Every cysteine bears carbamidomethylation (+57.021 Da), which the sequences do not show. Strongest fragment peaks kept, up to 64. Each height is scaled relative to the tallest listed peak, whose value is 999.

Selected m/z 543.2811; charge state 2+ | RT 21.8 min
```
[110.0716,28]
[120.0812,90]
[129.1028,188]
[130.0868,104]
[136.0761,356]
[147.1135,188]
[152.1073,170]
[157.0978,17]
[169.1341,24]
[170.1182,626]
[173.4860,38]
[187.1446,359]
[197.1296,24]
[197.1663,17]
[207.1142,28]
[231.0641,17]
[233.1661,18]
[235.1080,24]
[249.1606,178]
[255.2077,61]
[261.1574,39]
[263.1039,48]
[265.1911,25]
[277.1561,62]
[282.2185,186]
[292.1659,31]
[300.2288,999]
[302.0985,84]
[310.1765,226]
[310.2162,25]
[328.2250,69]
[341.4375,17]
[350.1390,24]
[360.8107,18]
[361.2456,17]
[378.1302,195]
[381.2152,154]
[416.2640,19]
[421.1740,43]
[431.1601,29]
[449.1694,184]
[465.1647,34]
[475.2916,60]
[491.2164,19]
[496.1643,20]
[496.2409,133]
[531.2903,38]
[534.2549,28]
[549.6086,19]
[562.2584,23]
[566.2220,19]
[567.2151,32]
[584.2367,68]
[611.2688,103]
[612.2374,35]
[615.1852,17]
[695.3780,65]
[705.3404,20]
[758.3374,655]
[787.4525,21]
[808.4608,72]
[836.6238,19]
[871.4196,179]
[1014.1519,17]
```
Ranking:
1. K[hydroxyisobutyryl]IFDDAYK (90%)
Chemical formula: C51H76N10O16
Theoretical neutral mass: 1084.5441 Da
Mass error: +3.3 ppm
Bonds covered: 7 of 7
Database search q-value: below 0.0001
Protein: Vesicle-fusing ATPase (Nsf, P46460)
Residues: 587-594
Neutral mass: 1084.548 Da
Fragment matches:
imm. F	120.0812
y1-H2O	129.1028
y1-NH3	130.0868
imm. Y	136.0761
y1	147.1135
a1	187.1446
AY-CO internal	207.1142
AY internal	235.1080
FD internal	263.1039
y2-H2O	292.1659
a2	300.2288
DDA internal	302.0985
y2	310.1765
b2-H2O	310.2162
b2	328.2250
FDD internal	378.1302
y3	381.2152
FDDA internal	449.1694
DDAY internal	465.1647
b3	475.2916
IFDD internal	491.2164
y4	496.2409
y5	611.2688
b5	705.3404
y6	758.3374
y7	871.4196

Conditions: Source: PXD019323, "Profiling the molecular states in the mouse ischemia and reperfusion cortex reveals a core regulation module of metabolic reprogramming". Species sampled: Mus musculus. The study examines how lactate accumulating during the ischemia stage of ischemic stroke affects brain injury through protein lysine lactylation. Label-free proteome and lactylproteome profiling compared mouse ischemic cortex from sham mice, mice after 6 h ischemia, and mice after 1.5 h ischemia plus 24 h reperfusion, with three replicates per group. Proteolytic enzyme: trypsin. Run on Q Exactive Plus, fragmented with HCD.